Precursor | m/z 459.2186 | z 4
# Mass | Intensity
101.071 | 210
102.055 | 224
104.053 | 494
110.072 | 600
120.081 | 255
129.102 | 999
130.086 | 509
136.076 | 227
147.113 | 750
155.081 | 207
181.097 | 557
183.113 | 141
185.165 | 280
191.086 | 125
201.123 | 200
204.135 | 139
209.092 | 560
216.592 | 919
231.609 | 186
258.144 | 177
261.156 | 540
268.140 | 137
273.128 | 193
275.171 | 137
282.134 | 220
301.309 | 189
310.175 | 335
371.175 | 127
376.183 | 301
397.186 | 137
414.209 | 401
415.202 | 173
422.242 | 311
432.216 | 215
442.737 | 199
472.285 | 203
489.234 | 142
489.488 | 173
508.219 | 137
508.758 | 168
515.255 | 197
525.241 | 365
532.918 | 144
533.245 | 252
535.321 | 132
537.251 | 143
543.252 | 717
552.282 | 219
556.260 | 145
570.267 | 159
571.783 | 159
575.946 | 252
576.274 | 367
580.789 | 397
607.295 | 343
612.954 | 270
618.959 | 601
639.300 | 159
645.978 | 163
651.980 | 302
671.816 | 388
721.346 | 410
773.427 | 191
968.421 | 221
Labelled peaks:
mz,ion
101.071,immonium Q
102.055,a(1)
104.053,immonium M
110.072,immonium H
120.081,immonium F
129.102,y(1)-H2O
130.086,y(1)-NH3
147.113,y(1)
258.144,y(2)-NH3
268.140,b(2)-H2O
275.171,y(2)
397.186,b(3)-H2O
414.209,REQ internal
415.202,b(3)
422.242,y(3)
442.737,y(7)-NH3++
508.758,y(8)++
515.255,a(4)
525.241,b(4)-H2O
535.321,y(4)
543.252,b(4)
552.282,y(9)++
571.783,y(10)-H2O++
580.789,y(10)++
773.427,y(6)
Candidate: EREQMGSDQTHLFQK
Match confidence: secure, 99%
Could also be: none in contention
Calculated mass: 1832.8475 Da | Precursor mass error: -1.2 ppm | Cleavages seen: 10 of 14 | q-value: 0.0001 | From protein: Late secretory pathway protein AVL9 homolog (Avl9, Q80U56) | Observed mass: 1832.845 Da | Residues the ladder does not order: E1-E3, D8-Q9, T10-H11

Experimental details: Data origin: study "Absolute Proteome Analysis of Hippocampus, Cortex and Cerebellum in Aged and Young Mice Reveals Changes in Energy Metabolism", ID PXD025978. Taxonomy: Mus musculus. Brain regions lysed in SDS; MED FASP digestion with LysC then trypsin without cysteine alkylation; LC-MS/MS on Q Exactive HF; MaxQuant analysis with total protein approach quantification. The sample was digested using trypsin. The instrument in this experiment was Q Exactive HF; ions were fragmented by HCD.